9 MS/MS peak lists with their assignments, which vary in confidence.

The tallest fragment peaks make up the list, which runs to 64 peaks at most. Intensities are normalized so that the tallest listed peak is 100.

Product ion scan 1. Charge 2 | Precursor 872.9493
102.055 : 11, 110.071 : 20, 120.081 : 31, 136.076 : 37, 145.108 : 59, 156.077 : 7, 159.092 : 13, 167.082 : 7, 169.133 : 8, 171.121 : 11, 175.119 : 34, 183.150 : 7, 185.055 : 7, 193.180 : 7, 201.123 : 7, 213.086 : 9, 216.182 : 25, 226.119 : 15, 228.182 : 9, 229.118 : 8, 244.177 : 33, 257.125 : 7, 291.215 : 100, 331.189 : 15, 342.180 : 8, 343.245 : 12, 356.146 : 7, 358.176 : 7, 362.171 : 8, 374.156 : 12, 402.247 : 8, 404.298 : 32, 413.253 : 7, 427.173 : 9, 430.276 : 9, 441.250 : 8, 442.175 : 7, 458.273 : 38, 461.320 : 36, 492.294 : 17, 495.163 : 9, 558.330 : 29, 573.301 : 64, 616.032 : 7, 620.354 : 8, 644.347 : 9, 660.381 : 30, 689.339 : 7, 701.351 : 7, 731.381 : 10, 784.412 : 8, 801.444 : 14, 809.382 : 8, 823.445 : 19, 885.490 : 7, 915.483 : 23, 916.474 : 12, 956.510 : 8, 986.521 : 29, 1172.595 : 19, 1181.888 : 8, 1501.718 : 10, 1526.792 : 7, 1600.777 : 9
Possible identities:
  [iTRAQ4plex]-VVDDWAND[Dehydrated]GWGLK[iTRAQ4plex], good, 85%
  something unlisted, speculative, 15%
Share of listed intensity explained: 49% | Organism: Mus musculus
Annotated peaks: 291.215 y1+, 404.298 y2+, 461.320 y3+, 801.444 y6+, 915.483 y7+, 986.521 y8+, 1172.595 y9+, 1501.718 y12+, 244.177 b1+, 343.245 b2+, 458.273 b3+, 573.301 b4+, 784.412 y6-NH3+, 216.182 a1+, 430.276 a3+, 159.092 W immonium, 145.108 cleaved tag

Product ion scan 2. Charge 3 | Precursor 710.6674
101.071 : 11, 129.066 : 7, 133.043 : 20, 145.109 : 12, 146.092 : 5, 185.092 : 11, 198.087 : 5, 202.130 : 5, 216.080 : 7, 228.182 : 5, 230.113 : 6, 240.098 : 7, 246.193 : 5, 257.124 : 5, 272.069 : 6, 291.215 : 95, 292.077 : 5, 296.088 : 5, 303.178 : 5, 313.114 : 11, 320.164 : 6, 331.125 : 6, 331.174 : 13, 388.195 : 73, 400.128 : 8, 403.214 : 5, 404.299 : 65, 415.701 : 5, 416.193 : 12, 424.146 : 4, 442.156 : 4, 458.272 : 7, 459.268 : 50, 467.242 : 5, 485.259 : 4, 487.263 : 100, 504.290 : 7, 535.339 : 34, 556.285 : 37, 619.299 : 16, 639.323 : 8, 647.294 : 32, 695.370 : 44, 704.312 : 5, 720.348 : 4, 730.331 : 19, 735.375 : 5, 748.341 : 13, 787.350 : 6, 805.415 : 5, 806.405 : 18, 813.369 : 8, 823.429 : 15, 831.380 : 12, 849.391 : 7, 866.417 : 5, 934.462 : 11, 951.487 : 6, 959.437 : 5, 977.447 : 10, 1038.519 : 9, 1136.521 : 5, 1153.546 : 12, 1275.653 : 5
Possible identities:
  [iTRAQ4plex]-GEGVC[Carbamidomethyl]TTQN[Deamidated]SQQC[Carbamidomethyl]MLK[iTRAQ4plex], good, 95%
Share of listed intensity explained: 79% | Organism: Mus musculus
Annotated peaks: 291.215 y1+, 404.299 y2+, 535.339 y3+, 695.370 y4+, 823.429 y5+, 951.487 y6+, 1038.519 y7+, 1153.546 y8+, 202.130 b1+, 331.174 b2+, 388.195 b3+, 487.263 b4+, 647.294 b5+, 748.341 b6+, 849.391 b7+, 977.447 b8+, 806.405 y5-NH3+, 934.462 y6-NH3+, 1136.521 y8-NH3+, 813.369 y12-H2O++, 730.331 b6-H2O+, 831.380 b7-H2O+, 959.437 b8-H2O+, 303.178 a2+, 459.268 a4+, 619.299 a5+, 720.348 a6+, 230.113 int. TQ, 257.124 int. QQ, 292.077 int. C[Carbamidomethyl]M, 313.114 int. QN[Deamidated]S-H2O, 331.125 int. QN[Deamidated]S, 101.071 Q immonium, 133.043 C(cam) immonium, 145.109 cleaved tag

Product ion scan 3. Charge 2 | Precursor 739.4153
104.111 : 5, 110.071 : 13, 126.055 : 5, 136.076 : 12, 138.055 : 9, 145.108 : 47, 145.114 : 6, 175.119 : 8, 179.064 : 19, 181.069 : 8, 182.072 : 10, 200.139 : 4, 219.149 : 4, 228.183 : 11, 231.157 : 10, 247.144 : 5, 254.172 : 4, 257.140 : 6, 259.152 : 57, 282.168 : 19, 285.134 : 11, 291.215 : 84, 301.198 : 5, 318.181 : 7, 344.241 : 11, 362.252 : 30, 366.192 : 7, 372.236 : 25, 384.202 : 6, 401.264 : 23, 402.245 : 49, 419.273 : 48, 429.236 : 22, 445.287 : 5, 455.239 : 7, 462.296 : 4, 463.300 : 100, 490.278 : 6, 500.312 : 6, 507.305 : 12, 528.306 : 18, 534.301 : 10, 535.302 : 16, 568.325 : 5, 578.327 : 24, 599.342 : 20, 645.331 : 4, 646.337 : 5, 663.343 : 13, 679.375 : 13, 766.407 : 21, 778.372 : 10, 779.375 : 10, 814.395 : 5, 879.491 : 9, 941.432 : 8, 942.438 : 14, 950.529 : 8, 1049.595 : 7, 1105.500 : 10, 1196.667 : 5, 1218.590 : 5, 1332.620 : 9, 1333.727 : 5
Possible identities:
  [iTRAQ4plex]-HFVALSTN[Deamidated]TAK[iTRAQ4plex], firm, 99%
Share of listed intensity explained: 49%
Annotated peaks: 291.215 y1+, 362.252 y2+, 463.300 y3+, 578.327 y4+, 679.375 y5+, 766.407 y6+, 879.491 y7+, 950.529 y8+, 1049.595 y9+, 1196.667 y10+, 282.168 b1+, 429.236 b2+, 528.306 b3+, 599.342 b4+, 344.241 y2-H2O+, 445.287 y3-H2O+, 254.172 a1+, 500.312 a3+, 219.149 int. FV-CO, 247.144 int. FV, 318.181 int. FVA, 110.071 H immonium, 145.108 cleaved tag

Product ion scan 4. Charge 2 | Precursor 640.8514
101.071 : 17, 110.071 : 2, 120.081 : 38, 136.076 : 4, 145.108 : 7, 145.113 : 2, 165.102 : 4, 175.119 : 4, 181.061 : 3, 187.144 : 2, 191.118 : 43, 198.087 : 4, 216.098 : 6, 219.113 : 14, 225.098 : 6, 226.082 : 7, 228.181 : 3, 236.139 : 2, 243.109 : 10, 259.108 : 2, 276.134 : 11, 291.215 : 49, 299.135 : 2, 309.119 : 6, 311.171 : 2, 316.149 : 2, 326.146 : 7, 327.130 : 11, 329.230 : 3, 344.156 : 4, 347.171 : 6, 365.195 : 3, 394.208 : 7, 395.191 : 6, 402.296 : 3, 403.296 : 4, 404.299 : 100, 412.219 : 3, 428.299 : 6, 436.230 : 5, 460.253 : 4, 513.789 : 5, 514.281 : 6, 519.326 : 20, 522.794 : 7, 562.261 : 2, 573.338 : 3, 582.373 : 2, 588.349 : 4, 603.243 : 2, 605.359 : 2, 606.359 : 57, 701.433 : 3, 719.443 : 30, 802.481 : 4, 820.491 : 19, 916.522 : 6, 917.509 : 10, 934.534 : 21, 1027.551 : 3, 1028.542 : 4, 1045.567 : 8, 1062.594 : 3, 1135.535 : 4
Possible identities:
  AFQNTLSDLK[iTRAQ4plex], firm, 99%
Share of listed intensity explained: 79%
Annotated peaks: 291.215 y1+, 404.299 y2+, 519.326 y3+, 606.359 y4+, 719.443 y5+, 820.491 y6+, 934.534 y7+, 1062.594 y8+, 219.113 b2+, 347.171 b3+, 562.261 b5+, 588.349 y4-H2O+, 701.433 y5-H2O+, 802.481 y6-H2O+, 916.522 y7-H2O+, 917.509 y7-NH3+, 1045.567 y8-NH3+, 522.794 y8-H2O++, 191.118 a2+, 198.087 int. NT-H2O, 216.098 int. NT, 243.109 int. QN, 276.134 int. FQ, 316.149 int. LSD, 326.146 int. QNT-H2O, 344.156 int. QNT, 101.071 Q immonium, 120.081 F immonium, 145.108 cleaved tag

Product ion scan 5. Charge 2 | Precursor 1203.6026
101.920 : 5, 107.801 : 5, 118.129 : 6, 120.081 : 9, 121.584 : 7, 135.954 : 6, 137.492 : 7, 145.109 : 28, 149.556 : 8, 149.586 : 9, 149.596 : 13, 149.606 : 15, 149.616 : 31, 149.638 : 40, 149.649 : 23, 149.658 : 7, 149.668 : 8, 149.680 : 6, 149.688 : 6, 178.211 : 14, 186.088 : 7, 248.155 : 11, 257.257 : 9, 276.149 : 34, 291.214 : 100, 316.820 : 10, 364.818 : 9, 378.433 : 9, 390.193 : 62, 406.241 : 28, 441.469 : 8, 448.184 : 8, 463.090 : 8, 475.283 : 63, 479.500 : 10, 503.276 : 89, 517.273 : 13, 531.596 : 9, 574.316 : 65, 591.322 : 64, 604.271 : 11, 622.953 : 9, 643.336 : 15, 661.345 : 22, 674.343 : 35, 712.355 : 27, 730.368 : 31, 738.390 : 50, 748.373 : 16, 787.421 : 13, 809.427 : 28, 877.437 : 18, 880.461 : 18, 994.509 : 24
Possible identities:
  [iTRAQ4plex]-MNLASSFVN[Deamidated]GFVNAAFGQDK[iTRAQ4plex], tentative, 50%
  [iTRAQ4plex]-MNLASSFVNGFVN[Deamidated]AAFGQDK[iTRAQ4plex], speculative, 35%
Organism: Mus musculus
Annotated peaks, taking the likeliest candidate: 291.214 y1+, 406.241 y2+, 591.322 y4+, 738.390 y5+, 809.427 y6+, 880.461 y7+, 276.149 b1+, 390.193 b2+, 503.276 b3+, 574.316 b4+, 661.345 b5+, 748.373 b6+, 994.509 b8+, 517.273 y3-NH3+, 643.336 b5-H2O+, 730.368 b6-H2O+, 877.437 b7-H2O+, 248.155 a1+, 475.283 a3+, 186.088 int. NA, 448.184 int. FGQD, 120.081 F immonium, 145.109 cleaved tag

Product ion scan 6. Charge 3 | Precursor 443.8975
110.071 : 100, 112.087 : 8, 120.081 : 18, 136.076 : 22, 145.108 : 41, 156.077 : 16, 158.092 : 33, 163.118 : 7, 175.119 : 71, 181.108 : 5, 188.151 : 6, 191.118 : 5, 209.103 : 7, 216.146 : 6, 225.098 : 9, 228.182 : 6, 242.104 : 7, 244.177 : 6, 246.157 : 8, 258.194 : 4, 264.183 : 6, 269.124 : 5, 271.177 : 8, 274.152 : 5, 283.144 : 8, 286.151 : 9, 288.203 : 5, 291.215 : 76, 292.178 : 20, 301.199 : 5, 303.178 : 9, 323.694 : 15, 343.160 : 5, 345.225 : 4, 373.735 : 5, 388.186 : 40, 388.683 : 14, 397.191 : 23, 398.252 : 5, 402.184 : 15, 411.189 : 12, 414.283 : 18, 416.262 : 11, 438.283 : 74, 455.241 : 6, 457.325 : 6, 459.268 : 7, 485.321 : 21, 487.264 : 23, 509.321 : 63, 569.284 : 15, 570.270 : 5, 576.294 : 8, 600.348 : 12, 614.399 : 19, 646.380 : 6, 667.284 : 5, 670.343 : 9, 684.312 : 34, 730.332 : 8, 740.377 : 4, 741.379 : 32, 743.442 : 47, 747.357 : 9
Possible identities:
  [iTRAQ4plex]-FYNN[Deamidated]HAFK[iTRAQ4plex], tentative, 60%
  [iTRAQ4plex]-FYN[Deamidated]NHAFK[iTRAQ4plex], tentative, 40%
Too few site-determining ions to place the modification firmly.
Organism: Mus musculus
Annotated peaks, taking the likeliest candidate: 291.215 y1+, 438.283 y2+, 509.321 y3+, 646.380 y4+, 323.694 y4++, 292.178 b1+, 455.241 b2+, 569.284 b3+, 684.312 b4+, 411.189 b5++, 667.284 b4-NH3+, 402.184 b5-H2O++, 264.183 a1+, 181.108 int. HA-CO, 209.103 int. HA, 110.071 H immonium, 120.081 F immonium, 136.076 Y immonium, 145.108 cleaved tag

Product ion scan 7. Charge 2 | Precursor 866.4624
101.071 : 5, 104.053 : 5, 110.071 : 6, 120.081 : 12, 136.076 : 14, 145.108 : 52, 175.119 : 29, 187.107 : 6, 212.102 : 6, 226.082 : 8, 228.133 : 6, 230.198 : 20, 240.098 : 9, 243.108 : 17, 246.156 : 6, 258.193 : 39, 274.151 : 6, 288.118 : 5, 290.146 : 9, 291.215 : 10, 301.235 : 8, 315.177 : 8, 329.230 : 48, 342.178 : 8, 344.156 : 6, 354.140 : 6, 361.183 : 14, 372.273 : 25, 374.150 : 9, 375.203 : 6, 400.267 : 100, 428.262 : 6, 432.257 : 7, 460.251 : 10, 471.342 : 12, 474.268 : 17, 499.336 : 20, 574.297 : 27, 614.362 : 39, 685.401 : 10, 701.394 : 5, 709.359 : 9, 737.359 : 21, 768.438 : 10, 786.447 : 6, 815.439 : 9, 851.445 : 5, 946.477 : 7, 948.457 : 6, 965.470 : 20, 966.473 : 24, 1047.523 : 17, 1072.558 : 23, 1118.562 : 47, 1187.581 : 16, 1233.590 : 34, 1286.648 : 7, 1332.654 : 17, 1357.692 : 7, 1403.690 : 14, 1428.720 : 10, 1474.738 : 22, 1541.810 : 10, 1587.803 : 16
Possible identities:
  [iTRAQ4plex]-LAAVDATMNQVLAS[Formyl]R, good, 90%
Share of listed intensity explained: 68% | Organism: Mus musculus
Annotated peaks: 175.119 y1+, 290.146 y2+, 361.183 y3+, 474.268 y4+, 701.394 y6+, 815.439 y7+, 946.477 y8+, 1047.523 y9+, 1118.562 y10+, 1233.590 y11+, 1332.654 y12+, 1403.690 y13+, 1474.738 y14+, 258.193 b1+, 329.230 b2+, 400.267 b3+, 499.336 b4+, 614.362 b5+, 685.401 b6+, 786.447 b7+, 344.156 y3-NH3+, 768.438 b7-H2O+, 230.198 a1+, 301.235 a2+, 372.273 a3+, 471.342 a4+, 228.133 int. QV, 243.108 int. NQ, 288.118 int. DAT, 342.178 int. NQV, 374.150 int. MNQ, 101.071 Q immonium, 104.053 M immonium, 145.108 cleaved tag

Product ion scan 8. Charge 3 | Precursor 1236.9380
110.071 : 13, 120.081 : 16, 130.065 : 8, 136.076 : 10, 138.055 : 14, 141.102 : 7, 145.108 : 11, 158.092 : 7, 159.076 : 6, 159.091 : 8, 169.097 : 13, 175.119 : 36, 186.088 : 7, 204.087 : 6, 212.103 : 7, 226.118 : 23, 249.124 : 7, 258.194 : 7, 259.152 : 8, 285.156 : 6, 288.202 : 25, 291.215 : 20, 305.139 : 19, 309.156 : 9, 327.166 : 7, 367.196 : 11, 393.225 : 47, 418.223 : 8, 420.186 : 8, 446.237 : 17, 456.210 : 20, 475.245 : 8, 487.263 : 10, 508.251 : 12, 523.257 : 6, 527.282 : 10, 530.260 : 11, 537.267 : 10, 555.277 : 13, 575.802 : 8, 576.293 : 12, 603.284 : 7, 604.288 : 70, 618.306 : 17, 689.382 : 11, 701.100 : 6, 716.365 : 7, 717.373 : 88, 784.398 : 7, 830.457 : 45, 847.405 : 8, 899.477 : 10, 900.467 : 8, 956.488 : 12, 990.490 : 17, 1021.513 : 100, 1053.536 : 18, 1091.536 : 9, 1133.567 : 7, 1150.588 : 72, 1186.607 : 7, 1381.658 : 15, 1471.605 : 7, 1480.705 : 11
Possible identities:
  [iTRAQ4plex]-C[Carbamidomethyl]LGELIC[Carbamidomethyl]TLNAAN[Deamidated]VPAGTEVVC[Carbamidomethyl]APPTAYIDFAR, tentative, 50%
  [iTRAQ4plex]-C[Carbamidomethyl]LGELIC[Carbamidomethyl]TLN[Deamidated]AANVPAGTEVVC[Carbamidomethyl]APPTAYIDFAR, speculative, 30%
  [iTRAQ4plex]-C[Carbamidomethyl]LGELIC[Carbamidomethyl]TLNAANVPAGTEVVC[Carbamidomethyl]APPTAYIDFAR picked at isotope +1, speculative, 10%
A deamidated peptide is hard to tell from a heavier isotope of the unmodified one.
Organism: Mus musculus
Annotated peaks, taking the likeliest candidate: 175.119 y1+, 393.225 y3+, 508.251 y4+, 784.398 y6+, 956.488 y8+, 1053.536 y9+, 1150.588 y10+, 575.802 y10++, 1381.658 y12+, 305.139 b1+, 418.223 b2+, 475.245 b3+, 604.288 b4+, 717.373 b5+, 830.457 b6+, 990.490 b7+, 1091.536 b8+, 158.092 y1-NH3+, 1133.567 y10-NH3+, 1186.607 b9-H2O+, 576.293 a4+, 689.382 a5+, 141.102 int. PA-CO, 159.076 int. GT, 169.097 int. PA, 186.088 int. NA, 226.118 int. PAG, 327.166 int. PAGT, 367.196 int. APPT, 456.210 int. PAGTE, 530.260 int. PPTAY, 555.277 int. PAGTEV, 120.081 F immonium, 136.076 Y immonium, 145.108 cleaved tag

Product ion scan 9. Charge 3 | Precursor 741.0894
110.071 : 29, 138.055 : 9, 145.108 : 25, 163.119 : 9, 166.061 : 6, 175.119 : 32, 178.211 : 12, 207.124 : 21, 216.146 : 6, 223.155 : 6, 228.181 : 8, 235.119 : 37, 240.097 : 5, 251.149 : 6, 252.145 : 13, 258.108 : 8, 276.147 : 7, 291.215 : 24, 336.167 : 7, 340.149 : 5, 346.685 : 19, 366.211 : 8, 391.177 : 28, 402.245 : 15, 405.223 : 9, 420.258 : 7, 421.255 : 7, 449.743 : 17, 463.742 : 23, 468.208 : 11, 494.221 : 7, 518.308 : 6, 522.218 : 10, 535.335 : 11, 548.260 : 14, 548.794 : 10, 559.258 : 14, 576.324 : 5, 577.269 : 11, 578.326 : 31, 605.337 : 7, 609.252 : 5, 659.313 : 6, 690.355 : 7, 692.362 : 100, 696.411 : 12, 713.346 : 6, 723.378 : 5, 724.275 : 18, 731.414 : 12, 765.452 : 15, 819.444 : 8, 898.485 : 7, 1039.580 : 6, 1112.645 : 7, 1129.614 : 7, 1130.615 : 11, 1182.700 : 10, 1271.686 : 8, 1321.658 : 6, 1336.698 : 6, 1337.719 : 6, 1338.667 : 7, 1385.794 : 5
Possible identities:
  [iTRAQ4plex]-K[iTRAQ4plex]C[Carbamidomethyl]DPHIGLLHR[Dimethyl]GTEK[iTRAQ4plex], good, 85%
  something unlisted, speculative, 15%
Share of listed intensity explained: 41% | Organism: Mus musculus
Annotated peaks: 291.215 y1+, 420.258 y2+, 578.326 y4+, 1182.700 y9+, 765.452 y12++, 692.362 b3+, 346.685 b3++, 463.742 b5++, 548.794 b7++, 605.337 b8++, 402.245 y2-H2O+, 405.223 int. PHIG, 421.255 int. HIGL, 518.308 int. PHIGL, 110.071 H immonium, 145.108 cleaved tag

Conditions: Sample species: Mus musculus. Recorded for this sample: material: sperm; itraq mix: Cmtm4 knockout and wild type. Digest: trypsin. The mass spectrometer used for acquisition was Q Exactive.